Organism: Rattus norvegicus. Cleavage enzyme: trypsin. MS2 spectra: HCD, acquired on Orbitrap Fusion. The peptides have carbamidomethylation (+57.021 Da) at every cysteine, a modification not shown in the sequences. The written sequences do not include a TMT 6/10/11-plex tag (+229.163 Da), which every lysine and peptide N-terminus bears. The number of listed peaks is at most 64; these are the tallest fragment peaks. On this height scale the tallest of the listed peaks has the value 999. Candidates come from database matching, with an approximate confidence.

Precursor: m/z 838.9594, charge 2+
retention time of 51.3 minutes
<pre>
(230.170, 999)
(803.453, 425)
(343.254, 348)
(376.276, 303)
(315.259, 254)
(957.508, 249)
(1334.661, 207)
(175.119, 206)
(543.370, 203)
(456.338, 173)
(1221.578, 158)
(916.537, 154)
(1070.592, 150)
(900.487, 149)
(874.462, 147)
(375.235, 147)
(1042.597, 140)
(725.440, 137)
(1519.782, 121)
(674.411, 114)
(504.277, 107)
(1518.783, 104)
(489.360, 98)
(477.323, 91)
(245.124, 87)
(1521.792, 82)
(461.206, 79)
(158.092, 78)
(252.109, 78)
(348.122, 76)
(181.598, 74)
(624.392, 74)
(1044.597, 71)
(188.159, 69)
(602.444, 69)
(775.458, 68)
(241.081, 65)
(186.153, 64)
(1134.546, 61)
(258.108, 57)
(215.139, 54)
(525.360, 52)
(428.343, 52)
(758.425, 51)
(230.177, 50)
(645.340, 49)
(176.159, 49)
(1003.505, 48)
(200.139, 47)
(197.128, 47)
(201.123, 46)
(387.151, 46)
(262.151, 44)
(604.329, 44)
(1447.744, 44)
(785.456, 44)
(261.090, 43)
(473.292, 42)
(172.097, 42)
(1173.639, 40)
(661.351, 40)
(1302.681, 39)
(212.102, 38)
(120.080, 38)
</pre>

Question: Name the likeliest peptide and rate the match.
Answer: LLSMELQEELSR
Certainty: near certain, 99%
Not ruled out: none in contention

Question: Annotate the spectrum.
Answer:
m/z 158.092: y1-NH3
m/z 175.119: y1
m/z 201.123: int(LS)
m/z 230.170: whole tag
m/z 245.124: y2-NH3
m/z 258.108: int(QE)
m/z 261.090: int(ME)
m/z 262.151: y2
m/z 315.259: a1
m/z 343.254: b1
m/z 348.122: int(SME)
m/z 375.235: y3
m/z 387.151: int(QEE)
m/z 428.343: a2
m/z 456.338: b2
m/z 461.206: int(LSME)
m/z 504.277: y4
m/z 525.360: b3-H2O
m/z 543.370: b3
m/z 674.411: b4
m/z 775.458: a5
m/z 803.453: b5
m/z 874.462: y7
m/z 916.537: b6
m/z 1003.505: y8
m/z 1044.597: b7
m/z 1134.546: y9
m/z 1173.639: b8
m/z 1221.578: y10
m/z 1302.681: b9
m/z 1334.661: y11

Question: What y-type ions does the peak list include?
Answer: y1, y2, y3, y4, y7, y8, y9, y10 and y11.

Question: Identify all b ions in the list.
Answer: b1, b2, b3, b4, b5, b6, b7, b8 and b9.

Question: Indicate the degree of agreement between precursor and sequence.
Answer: Taking 838.9582 as the calculated m/z, the error equals +1.5 ppm.